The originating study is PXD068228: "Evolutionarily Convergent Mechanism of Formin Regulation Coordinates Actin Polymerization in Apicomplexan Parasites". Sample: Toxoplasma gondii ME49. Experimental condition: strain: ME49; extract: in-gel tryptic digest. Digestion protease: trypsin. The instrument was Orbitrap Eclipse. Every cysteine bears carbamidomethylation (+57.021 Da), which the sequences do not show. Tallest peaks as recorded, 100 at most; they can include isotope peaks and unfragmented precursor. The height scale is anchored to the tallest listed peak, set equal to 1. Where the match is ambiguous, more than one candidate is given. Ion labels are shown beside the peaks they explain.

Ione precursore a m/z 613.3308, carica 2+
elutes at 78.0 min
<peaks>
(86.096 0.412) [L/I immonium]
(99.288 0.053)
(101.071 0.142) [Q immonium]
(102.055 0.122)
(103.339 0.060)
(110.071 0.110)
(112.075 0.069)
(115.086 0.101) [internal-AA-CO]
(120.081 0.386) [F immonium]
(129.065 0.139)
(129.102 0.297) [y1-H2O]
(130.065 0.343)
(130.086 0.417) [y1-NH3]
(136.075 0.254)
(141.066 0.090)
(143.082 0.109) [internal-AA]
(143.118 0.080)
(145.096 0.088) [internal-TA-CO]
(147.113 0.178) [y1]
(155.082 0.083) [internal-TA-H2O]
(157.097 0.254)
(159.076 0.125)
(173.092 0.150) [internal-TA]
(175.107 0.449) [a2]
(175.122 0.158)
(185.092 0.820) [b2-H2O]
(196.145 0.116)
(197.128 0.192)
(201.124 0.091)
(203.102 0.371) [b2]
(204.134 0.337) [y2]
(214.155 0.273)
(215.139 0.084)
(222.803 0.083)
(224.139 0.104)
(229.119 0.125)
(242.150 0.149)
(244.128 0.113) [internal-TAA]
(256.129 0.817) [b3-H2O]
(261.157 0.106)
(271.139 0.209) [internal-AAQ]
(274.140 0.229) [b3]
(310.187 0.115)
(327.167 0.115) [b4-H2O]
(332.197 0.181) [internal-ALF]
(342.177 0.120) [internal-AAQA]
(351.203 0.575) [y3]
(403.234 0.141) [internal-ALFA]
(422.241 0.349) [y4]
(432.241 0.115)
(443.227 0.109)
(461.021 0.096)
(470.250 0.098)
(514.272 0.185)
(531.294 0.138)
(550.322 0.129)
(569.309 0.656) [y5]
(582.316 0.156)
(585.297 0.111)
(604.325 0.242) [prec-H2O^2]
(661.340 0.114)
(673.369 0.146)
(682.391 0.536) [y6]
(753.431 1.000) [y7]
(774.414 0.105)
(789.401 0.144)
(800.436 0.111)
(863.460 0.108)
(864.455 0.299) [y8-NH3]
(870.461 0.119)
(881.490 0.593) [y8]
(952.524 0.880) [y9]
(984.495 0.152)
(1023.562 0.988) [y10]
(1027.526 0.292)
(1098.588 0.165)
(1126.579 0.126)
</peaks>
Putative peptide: TTAAQALFAFGK (99%)
Chemical formula: C57H88N14O16; Theoretical neutral mass: 1224.6503 Da; Precursor mass error: -2.6 ppm; Intensity explained: 67%; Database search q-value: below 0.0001; Taxon: Toxoplasma gondii; Order not fixed by the main ion series: none